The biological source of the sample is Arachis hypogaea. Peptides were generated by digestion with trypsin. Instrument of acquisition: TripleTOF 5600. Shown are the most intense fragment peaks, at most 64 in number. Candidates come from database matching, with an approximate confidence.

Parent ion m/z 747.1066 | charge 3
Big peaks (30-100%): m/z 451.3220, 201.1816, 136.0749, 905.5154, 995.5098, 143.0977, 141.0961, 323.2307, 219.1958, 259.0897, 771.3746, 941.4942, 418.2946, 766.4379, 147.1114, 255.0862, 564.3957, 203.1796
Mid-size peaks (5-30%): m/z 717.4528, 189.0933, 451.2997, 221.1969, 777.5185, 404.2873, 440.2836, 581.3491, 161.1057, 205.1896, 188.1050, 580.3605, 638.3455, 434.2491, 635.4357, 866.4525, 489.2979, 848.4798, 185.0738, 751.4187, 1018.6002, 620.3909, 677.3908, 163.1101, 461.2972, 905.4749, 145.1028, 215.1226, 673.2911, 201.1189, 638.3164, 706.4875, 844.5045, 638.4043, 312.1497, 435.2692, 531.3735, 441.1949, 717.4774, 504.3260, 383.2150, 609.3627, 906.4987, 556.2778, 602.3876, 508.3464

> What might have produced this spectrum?
(+304.21)-EGLLMGISSGAAAAAAIK(+304.21)
Certainty: very high

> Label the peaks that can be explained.
451.3220: y(1), 564.3957: y(2), 635.4357: y(3), 706.4875: y(4), 777.5185: y(5), 434.2491: b(1), 717.4528: b(4), 848.4798: b(5), 905.5154: b(6), 1018.6002: b(7)

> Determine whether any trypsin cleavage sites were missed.
No missed cleavages.